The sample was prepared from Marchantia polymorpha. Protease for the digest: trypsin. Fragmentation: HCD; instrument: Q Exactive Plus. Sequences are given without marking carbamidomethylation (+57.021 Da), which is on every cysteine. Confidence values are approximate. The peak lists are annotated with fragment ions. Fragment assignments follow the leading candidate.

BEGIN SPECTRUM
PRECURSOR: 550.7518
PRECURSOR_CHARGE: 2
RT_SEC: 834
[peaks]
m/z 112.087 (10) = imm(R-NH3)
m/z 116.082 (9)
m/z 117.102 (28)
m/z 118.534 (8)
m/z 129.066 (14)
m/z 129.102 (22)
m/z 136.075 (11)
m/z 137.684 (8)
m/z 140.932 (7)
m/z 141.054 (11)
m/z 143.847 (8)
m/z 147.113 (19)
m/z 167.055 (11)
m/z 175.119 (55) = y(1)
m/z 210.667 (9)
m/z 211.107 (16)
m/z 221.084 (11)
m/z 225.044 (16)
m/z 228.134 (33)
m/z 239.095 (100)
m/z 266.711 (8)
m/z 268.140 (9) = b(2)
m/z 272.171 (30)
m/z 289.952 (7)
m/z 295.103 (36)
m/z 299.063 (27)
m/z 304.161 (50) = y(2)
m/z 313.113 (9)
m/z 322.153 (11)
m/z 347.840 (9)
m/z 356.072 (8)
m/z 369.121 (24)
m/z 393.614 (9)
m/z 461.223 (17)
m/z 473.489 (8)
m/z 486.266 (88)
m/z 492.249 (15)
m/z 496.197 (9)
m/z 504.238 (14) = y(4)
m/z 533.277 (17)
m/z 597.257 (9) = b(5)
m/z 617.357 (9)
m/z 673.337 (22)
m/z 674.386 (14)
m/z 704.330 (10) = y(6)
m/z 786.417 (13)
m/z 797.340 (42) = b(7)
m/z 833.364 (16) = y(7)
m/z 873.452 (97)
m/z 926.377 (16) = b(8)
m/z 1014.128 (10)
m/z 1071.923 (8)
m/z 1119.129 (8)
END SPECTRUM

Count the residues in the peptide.
Number of residues: 9.

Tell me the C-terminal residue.
R = arginine.

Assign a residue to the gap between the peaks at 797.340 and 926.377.
The gap equals 129.037 and corresponds to glutamate (E), which has a residue mass of 129.043.

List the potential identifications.
(pyro)-QREAEAEER
How sure: 0.99

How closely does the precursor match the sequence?
The calculated m/z comes out at 550.7520, for an error of -0.3 ppm.

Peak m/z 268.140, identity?
m/z: 268.140 | Ion: b(2) | Description: the first 2 residues (QR), charge 1+

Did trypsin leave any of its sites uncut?
Cleavage did not occur after R2; the total is 1.

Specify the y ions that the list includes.
y1, y2, y4, y6 and y7.